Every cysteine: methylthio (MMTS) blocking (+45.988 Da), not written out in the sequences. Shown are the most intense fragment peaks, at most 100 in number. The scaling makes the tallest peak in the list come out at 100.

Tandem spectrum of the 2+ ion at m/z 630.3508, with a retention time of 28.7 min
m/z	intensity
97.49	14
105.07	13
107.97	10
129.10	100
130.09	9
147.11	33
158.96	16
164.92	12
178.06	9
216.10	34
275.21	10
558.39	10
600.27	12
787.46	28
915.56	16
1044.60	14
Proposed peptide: SQEKNDGLLKK (confident, 99%)
Elemental formula: C53H94N16O19
Precursor error: -0.8 ppm
Intensity explained: 75%
Bond coverage: 6 of 10
Neutral mass: 1258.687 Da
Order taken from the database: S1-Q2, N5-D6, G7-L9
Annotated peaks:
147.11  y_1
275.21  y_2
558.39  y_5
787.46  y_7
915.56  y_8
1044.60  y_9
216.10  b_2
129.10  y_1-H2O
130.09  y_1-NH3

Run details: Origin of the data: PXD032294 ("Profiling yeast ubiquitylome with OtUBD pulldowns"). The biological material was derived from Saccharomyces cerevisiae. Experimental condition: material: whole cell lysate, affinity pulldown eluate; medium: YPD; time: mid-exponential phase. The digestion used trypsin. MS used: Q Exactive.